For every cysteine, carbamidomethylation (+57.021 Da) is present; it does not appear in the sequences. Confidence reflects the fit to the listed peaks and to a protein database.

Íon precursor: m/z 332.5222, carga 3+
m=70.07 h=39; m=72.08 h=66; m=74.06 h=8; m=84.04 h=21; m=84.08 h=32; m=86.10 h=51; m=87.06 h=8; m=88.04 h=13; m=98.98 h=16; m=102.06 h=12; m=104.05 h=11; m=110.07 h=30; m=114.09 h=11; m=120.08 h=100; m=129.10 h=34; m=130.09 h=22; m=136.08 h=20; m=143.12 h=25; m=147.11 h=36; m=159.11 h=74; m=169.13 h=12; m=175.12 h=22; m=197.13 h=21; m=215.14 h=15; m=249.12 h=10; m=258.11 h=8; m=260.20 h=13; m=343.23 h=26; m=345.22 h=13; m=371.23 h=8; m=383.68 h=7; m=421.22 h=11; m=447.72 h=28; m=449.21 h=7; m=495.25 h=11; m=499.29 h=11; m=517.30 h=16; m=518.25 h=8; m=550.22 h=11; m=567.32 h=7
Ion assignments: y_1 147.11, y_1²⁺ 74.06, y_3 343.23, y_5 567.32, y_1-H2O 129.10, y_1-NH3 130.09, a_2 159.11, int. PV-CO 169.13, int. PV 197.13, int. SHPV 421.22, immonium P 70.07, immonium V 72.08, immonium E-H2O 84.04, immonium K-NH3 84.08, immonium L/I 86.10, immonium E 102.06, immonium H 110.07
Potential peptides:
1. SVELSHPVK, probable
Mods: none | Calculated monoisotopic mass: 994.5447 Da | Share of listed intensity explained: 56% | Protein match: Gamma-soluble NSF attachment protein (MEDL_6358, A0A8S3QAW8) | Precursor neutral mass: 994.545 Da

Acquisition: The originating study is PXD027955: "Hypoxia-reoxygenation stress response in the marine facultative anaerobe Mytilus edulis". Organism of origin: Mytilus edulis. The protein sample was treated with trypsin for digestion. The measurements were made on Q Exactive.